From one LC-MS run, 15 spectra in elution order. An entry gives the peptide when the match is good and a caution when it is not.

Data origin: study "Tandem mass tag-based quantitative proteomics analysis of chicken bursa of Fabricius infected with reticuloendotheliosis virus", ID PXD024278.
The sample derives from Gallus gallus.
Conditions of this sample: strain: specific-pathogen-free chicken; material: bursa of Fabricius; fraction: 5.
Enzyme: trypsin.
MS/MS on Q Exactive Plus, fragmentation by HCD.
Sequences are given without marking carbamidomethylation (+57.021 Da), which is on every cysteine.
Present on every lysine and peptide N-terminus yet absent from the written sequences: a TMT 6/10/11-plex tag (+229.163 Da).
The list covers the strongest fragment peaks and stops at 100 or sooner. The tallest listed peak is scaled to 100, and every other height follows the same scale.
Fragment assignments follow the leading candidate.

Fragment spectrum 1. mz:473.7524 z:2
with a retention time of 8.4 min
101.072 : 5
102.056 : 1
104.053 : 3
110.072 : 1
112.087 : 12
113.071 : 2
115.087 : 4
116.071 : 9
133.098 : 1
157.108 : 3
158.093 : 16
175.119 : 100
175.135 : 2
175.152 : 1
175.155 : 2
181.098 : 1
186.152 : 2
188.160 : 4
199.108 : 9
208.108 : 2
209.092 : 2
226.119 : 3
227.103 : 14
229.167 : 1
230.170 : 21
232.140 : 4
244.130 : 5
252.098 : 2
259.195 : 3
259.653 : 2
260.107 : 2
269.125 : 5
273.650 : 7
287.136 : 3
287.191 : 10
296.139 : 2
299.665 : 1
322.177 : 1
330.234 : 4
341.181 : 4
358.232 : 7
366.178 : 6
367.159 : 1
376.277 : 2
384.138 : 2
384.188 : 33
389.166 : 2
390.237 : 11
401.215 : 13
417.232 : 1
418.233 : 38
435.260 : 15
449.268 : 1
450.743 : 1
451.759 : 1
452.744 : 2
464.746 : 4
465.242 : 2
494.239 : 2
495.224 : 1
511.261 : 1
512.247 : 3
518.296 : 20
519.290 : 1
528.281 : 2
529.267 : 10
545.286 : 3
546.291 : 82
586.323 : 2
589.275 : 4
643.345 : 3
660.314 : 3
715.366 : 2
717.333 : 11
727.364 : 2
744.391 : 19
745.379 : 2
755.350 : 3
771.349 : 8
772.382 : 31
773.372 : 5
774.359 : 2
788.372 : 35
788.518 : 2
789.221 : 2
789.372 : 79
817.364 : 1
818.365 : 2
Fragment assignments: y1 +R at 175.119; y5 at 589.275; y6 +A at 660.314; b1 +G at 287.191; b2 +A at 358.232; b4 +MP at 586.323; b5 +G at 643.345; b6 +E at 772.382; y1-H2O at 157.108; y1-NH3 at 158.093; y2-NH3 at 287.136; a1 at 259.195; a2 at 330.234; a6 at 744.391; precursor-H2O(2+) at 464.746; precursor-NH3(2+) at 465.242; immonium E at 102.056; immonium M at 104.053; immonium R-NH3 at 112.087; cleaved tag at 230.170
Possible sequences:
#1 GAMPGER	35%

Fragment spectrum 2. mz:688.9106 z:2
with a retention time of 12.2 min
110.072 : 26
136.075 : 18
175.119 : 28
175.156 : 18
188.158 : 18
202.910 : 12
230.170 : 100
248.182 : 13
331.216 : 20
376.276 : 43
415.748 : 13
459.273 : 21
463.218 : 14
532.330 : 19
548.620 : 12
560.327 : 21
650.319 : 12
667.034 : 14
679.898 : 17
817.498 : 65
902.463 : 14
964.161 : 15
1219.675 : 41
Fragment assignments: y1 +K at 376.276; y6 at 817.498; b1 +T at 331.216; b2 +Q at 459.273; b3 +T at 560.327; b7 at 902.463; a3 at 532.330; precursor-H2O(2+) at 679.898; cleaved tag at 230.170
Possible sequences:
#1 TQTPSSAVK	80%

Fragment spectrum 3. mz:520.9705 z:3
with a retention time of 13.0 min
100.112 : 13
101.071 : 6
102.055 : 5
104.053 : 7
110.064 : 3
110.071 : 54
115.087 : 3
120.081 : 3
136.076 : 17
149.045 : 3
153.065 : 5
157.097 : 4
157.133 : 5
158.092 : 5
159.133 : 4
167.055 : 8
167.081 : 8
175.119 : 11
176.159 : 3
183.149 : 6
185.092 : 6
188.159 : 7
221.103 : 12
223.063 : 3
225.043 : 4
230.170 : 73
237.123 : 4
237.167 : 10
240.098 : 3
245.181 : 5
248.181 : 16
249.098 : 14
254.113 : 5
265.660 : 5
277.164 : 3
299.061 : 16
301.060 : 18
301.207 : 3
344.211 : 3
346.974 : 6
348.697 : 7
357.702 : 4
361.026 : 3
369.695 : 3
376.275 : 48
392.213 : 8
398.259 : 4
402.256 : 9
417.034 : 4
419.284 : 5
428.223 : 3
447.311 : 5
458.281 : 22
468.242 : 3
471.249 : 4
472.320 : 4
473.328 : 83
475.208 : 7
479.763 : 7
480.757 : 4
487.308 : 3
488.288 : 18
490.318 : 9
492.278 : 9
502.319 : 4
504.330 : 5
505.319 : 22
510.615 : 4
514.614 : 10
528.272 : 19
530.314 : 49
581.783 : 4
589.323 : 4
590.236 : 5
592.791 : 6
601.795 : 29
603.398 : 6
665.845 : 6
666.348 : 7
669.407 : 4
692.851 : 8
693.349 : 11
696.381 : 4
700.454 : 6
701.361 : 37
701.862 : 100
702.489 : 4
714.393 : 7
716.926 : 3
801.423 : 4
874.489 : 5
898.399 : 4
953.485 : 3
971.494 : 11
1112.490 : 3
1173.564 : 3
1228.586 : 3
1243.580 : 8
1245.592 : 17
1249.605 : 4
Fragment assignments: y1 +K at 376.275; y2 +P at 473.328; y2(2+) at 237.167; b1 +A at 301.207; b2 +T at 402.256; b3 +Q at 530.314; b5 +PS at 714.393; b6 +S at 801.423; b5-H2O at 696.381; b8-H2O at 971.494; a3 at 502.319; immonium Q at 101.071; cleaved tag at 230.170
Possible sequences:
#1 ATQPSSSTVPK	80%

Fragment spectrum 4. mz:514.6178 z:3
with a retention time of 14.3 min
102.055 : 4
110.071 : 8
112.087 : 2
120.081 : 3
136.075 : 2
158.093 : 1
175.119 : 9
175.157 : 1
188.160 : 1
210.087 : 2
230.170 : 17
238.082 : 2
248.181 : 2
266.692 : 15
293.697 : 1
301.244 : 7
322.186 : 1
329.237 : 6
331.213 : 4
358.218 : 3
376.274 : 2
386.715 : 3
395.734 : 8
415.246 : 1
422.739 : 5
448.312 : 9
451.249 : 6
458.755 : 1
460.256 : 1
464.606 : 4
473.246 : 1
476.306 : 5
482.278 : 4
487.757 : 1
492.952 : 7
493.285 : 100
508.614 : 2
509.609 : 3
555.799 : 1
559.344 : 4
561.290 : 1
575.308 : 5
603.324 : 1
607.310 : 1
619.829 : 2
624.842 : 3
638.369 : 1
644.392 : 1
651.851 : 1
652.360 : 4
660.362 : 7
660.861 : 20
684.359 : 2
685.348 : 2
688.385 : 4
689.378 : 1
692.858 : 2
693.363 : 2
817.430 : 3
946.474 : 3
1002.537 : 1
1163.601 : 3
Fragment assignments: y1 +R at 175.119; y2(2+) +K at 266.692; y3(2+) +E at 331.213; y4(2+) +E at 395.734; y5(2+) +E at 460.256; y7(2+) +FM[+15.9949] at 607.310; b1 +V at 329.237; b2 +F at 476.306; b7(2+) at 684.359; y1-NH3 at 158.093; y3-NH3 at 644.392; y5-H2O(2+) at 451.249; y6-CH4SO at 1002.537; y7-CH4SO(2+) at 575.308; b3-CH4SO at 559.344; b4-CH4SO at 688.385; b5-CH4SO at 817.430; b6-CH4SO at 946.474; a1 at 301.244; a2 at 448.312; precursor-CH4SO(3+) at 493.285; precursor-H2O(3+) at 508.614; immonium E at 102.055; immonium R-NH3 at 112.087; immonium F at 120.081; cleaved tag at 230.170
Possible sequences:
#1 VFM[+15.9949]EEEKR	95%
Theoretical neutral mass: 1540.8325 Da; Intensity explained: 67%; Source protein: RING-type E3 ubiquitin transferase (TRIM25, A0A8V1AMT6); Location: 304-311

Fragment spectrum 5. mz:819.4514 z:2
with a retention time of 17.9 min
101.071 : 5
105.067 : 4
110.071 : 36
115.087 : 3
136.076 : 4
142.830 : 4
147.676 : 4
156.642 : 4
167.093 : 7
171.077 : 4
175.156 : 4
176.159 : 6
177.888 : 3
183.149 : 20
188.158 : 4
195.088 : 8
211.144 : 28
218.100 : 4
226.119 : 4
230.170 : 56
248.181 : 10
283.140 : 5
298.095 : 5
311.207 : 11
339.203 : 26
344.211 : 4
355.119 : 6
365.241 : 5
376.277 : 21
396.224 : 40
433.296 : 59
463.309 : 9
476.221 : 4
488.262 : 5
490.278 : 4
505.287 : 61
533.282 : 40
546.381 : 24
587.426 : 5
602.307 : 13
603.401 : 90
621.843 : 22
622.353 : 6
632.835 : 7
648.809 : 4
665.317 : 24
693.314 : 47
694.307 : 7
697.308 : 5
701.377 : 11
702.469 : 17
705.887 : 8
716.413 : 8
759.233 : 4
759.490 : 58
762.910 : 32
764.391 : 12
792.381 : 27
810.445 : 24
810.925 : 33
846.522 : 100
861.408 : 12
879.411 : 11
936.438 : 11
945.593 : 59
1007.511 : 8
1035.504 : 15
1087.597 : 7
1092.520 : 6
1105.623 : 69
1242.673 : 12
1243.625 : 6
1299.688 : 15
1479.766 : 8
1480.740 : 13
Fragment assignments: nothing assigned
Possible sequences: unknown

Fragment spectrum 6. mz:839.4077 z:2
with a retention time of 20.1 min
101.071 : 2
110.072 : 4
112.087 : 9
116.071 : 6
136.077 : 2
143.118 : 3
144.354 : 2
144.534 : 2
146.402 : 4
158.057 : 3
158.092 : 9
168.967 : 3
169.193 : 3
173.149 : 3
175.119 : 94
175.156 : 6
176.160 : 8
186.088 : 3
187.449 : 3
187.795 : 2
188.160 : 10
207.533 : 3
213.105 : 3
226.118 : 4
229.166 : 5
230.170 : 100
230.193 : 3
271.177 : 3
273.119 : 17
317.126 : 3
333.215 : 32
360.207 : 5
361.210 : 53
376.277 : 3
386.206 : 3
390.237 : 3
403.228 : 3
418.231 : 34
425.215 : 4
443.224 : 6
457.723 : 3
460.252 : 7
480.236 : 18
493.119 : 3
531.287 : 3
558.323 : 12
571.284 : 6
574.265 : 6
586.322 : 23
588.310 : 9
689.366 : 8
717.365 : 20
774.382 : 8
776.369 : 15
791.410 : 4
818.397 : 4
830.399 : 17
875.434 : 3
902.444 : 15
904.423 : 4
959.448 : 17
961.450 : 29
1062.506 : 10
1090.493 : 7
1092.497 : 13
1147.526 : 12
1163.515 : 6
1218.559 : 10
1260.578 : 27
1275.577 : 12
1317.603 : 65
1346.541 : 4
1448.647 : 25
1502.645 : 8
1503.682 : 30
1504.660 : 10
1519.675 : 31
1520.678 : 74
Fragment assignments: y1 +R at 175.119; y3 +ID at 403.228; y4 +G at 460.252; y5 +A at 531.287; y6 +G at 588.310; y8 +GM at 776.369; y9 +Q at 904.423; y10 +G at 961.450; y11 +M at 1092.497; y12 +A at 1163.515; y13 +P at 1260.578; y14 +G at 1317.603; b1 +M at 361.210; b2 +G at 418.231; b4 +PA at 586.322; b5 +M at 717.365; b6 +G at 774.382; b7 +Q at 902.444; b8 +G at 959.448; b9 +M at 1090.493; b10 +G at 1147.526; b11 +A at 1218.559; b12 +G at 1275.577; b14 +ID at 1503.682; y1-NH3 at 158.092; y2-NH3 at 273.119; y3-NH3 at 386.206; y4-NH3 at 443.224; y6-NH3 at 571.284; a1 at 333.215; a2 at 390.237; a4 at 558.323; a5 at 689.366; a9 at 1062.506; precursor-H2O(2+) at 830.399; internal-GQ at 186.088; internal-GPA at 226.118; internal-MGQ at 317.126; immonium Q at 101.071; immonium R-NH3 at 112.087; cleaved tag at 230.170
Possible sequences:
#1 MGPAMGQGMGAGIDR	99%
Theoretical neutral mass: 1676.8000 Da; Intensity explained: 73%; Source protein: Heterogeneous nuclear ribonucleoprotein M (HNRNPM, A0A8V1AIA0); Location: 638-652

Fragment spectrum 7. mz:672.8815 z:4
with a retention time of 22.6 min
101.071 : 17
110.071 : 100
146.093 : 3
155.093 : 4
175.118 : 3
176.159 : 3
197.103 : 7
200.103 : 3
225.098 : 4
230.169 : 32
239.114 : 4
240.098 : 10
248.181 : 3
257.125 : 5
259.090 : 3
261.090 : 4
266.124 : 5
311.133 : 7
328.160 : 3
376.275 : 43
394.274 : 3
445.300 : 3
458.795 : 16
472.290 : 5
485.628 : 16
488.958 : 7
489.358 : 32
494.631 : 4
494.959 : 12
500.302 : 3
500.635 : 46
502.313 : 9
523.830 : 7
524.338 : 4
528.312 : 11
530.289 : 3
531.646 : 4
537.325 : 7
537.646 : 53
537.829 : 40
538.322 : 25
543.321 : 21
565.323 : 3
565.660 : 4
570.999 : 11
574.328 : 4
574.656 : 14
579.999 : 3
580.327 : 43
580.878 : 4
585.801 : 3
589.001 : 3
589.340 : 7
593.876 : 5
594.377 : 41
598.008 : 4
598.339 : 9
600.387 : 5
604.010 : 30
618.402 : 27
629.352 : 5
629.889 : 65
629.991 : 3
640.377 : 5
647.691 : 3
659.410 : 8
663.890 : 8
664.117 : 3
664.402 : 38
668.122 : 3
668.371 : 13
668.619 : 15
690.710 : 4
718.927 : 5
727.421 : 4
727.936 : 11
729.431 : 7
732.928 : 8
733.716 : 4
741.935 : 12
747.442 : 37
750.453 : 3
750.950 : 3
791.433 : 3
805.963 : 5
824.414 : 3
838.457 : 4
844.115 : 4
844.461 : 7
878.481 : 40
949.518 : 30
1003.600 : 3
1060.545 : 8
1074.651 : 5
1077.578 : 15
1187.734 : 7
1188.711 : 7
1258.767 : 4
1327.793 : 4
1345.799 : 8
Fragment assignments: nothing assigned
Possible sequences: no confident match

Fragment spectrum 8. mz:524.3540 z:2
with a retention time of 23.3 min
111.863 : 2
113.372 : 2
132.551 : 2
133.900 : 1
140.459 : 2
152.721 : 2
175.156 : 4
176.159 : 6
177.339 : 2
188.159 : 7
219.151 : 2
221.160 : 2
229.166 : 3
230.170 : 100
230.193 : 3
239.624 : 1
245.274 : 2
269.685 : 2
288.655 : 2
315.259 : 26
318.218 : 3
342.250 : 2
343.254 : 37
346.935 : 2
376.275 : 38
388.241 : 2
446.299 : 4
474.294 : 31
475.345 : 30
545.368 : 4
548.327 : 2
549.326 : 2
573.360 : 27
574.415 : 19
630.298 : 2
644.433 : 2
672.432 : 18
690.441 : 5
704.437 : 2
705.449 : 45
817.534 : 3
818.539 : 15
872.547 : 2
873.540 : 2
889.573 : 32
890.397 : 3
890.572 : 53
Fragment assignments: nothing assigned
Possible sequences: unidentified

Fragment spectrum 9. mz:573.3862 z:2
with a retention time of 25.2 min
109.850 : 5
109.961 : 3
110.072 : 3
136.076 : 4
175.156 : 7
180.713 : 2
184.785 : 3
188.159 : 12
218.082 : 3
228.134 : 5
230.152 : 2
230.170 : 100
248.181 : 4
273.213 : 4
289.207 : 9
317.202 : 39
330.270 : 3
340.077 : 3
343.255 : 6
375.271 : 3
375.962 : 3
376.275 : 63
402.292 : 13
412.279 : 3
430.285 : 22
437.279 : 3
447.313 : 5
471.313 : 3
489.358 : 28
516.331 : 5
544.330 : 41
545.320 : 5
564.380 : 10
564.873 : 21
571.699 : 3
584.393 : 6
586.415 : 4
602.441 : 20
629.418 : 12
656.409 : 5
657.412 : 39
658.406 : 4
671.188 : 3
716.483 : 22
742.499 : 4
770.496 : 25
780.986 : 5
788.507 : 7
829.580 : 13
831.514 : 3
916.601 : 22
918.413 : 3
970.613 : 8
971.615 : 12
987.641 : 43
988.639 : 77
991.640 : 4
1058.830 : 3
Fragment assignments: nothing assigned
Possible sequences: no confident match

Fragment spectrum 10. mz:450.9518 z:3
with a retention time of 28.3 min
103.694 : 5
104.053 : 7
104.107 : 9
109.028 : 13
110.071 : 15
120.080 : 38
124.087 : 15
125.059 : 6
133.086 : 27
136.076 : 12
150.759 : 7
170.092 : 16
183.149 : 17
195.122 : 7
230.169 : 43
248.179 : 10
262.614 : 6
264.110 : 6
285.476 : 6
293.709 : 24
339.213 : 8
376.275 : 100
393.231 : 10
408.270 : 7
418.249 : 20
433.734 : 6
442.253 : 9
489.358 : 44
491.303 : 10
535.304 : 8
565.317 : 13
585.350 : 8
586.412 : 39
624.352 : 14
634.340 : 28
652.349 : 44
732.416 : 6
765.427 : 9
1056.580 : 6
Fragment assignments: y1 +K at 376.275; y2 +L at 489.358; y3 +P at 586.412; y3(2+) at 293.709; b2 +TS at 418.249; b3 +F at 565.317; b4 +S at 652.349; b5 +L at 765.427; b4-H2O at 634.340; a4 at 624.352; immonium F at 120.080; cleaved tag at 230.169
Possible sequences:
#1 TSFSLPLK	95%
Theoretical neutral mass: 1349.8324 Da; Intensity explained: 61%; Source protein: SEL1L family member 3 (SEL1L3, A0A8V0YF92); Location: 314-321

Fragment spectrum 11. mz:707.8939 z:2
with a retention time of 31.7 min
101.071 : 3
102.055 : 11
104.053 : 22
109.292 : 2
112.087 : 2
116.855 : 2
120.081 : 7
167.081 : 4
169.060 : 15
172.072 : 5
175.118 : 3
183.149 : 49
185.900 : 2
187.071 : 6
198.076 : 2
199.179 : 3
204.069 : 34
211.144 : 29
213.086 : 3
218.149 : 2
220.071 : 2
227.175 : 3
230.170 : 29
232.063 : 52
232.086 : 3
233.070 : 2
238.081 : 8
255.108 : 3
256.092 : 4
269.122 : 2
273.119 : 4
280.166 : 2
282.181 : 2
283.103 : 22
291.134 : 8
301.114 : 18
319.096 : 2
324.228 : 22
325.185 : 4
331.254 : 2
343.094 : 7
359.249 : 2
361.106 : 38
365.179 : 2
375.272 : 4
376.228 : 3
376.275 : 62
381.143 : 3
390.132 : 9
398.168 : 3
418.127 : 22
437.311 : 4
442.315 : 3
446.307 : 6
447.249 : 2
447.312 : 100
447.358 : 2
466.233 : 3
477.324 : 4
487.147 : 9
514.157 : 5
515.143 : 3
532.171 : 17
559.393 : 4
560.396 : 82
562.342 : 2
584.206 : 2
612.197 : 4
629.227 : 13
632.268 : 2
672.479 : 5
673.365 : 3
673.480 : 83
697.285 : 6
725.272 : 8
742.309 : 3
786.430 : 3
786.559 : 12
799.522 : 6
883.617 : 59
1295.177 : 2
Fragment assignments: nothing assigned
Possible sequences: unassigned

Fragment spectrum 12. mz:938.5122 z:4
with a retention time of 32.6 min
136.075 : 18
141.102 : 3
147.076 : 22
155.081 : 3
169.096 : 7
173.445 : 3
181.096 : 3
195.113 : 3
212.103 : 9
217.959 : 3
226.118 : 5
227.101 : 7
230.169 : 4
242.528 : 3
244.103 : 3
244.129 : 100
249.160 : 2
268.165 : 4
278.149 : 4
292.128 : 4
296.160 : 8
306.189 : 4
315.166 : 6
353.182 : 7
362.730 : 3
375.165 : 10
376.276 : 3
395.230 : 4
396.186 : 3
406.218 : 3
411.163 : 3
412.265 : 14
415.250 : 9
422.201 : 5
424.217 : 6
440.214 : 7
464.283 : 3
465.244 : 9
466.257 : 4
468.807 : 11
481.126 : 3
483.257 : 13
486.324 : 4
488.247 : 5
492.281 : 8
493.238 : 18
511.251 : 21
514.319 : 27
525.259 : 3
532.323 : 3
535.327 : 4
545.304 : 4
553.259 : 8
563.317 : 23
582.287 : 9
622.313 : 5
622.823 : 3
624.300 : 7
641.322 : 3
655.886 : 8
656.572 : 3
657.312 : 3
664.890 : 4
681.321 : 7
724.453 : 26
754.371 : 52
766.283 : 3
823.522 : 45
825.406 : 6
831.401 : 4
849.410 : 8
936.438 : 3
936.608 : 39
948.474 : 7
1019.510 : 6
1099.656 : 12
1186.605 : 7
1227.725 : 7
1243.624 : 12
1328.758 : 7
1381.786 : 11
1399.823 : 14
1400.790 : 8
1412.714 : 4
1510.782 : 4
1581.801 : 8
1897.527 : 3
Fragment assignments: nothing assigned
Possible sequences: unknown

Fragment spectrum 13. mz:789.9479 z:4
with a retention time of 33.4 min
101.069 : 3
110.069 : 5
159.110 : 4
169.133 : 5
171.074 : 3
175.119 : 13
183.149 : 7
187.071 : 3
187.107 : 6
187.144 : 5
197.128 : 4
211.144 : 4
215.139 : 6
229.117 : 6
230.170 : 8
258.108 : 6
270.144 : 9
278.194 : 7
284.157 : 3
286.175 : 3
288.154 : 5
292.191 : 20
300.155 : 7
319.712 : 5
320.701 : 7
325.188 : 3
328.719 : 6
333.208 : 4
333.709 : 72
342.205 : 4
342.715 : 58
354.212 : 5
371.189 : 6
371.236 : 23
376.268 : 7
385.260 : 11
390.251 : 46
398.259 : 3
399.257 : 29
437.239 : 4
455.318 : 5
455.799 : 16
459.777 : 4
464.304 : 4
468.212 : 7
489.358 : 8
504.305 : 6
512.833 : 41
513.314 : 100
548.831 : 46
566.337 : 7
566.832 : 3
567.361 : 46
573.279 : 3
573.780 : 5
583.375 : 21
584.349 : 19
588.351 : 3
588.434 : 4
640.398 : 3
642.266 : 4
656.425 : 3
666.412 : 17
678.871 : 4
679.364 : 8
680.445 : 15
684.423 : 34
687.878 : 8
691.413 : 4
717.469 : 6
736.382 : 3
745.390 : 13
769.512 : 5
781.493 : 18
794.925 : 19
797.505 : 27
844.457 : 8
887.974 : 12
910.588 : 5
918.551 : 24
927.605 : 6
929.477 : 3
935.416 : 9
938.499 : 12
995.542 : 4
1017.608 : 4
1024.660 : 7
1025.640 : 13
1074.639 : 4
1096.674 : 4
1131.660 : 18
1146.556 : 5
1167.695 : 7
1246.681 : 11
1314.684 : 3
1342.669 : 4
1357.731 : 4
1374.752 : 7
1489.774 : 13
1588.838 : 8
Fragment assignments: nothing assigned
Possible sequences: no reliable match

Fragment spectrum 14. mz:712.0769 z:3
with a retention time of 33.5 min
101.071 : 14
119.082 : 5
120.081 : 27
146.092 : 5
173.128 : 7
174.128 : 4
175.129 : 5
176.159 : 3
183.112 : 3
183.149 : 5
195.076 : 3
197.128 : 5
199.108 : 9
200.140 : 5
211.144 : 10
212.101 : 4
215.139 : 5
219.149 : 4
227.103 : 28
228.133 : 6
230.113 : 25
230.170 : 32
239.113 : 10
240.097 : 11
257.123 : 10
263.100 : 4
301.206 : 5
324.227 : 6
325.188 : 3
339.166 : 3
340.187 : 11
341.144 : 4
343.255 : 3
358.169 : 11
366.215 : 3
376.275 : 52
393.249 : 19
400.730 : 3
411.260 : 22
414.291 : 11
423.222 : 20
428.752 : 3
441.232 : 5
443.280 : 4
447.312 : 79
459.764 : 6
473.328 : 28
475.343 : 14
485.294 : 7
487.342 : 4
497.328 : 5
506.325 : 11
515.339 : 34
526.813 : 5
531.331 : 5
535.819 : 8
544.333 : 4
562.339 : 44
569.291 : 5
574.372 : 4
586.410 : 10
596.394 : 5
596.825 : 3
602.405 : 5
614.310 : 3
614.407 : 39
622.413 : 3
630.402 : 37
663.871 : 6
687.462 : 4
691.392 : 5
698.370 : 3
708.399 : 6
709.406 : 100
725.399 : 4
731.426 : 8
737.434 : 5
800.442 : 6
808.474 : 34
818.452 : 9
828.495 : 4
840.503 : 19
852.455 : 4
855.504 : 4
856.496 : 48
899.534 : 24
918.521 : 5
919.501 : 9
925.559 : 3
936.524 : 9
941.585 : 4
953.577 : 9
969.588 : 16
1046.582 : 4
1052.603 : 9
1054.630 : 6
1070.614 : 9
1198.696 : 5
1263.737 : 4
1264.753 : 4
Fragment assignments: nothing assigned
Possible sequences: no confident match

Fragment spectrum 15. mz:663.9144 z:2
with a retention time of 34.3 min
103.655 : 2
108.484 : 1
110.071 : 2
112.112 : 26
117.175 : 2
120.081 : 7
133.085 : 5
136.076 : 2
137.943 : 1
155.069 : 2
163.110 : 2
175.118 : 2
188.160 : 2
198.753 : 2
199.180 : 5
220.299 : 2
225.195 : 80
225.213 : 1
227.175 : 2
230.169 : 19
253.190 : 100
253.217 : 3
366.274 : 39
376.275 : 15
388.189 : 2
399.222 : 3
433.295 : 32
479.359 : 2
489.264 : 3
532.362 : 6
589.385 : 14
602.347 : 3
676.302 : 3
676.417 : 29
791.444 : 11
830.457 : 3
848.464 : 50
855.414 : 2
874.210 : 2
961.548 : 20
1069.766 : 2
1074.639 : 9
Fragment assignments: nothing assigned
Possible sequences: unidentified